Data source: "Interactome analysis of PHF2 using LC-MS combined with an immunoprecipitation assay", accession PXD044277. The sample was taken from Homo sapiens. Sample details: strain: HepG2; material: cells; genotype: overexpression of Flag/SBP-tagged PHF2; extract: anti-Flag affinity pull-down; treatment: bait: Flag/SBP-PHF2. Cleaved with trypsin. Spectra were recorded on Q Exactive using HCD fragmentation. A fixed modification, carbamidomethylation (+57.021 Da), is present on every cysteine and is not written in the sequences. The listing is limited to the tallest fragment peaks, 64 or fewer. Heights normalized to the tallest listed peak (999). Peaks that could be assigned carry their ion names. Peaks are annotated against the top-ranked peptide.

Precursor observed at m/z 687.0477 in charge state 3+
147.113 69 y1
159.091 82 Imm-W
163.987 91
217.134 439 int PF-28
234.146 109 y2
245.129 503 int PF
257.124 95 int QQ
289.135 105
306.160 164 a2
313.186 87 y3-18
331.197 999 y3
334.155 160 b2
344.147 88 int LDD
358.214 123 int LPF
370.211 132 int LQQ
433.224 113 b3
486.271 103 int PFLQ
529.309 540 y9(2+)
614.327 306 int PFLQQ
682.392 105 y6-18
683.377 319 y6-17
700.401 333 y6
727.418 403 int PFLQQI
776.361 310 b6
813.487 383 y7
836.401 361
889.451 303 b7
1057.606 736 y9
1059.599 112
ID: WFVLDDILPFLQQIPSK (0.99)
Formula: C101H151N21O25
Error: +1.1 ppm
Share of listed intensity explained: 91%
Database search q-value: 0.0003
Species: Homo sapiens
Order not shown by the fragments: W1-F2, L4-D6, P9-F10, Q12-I14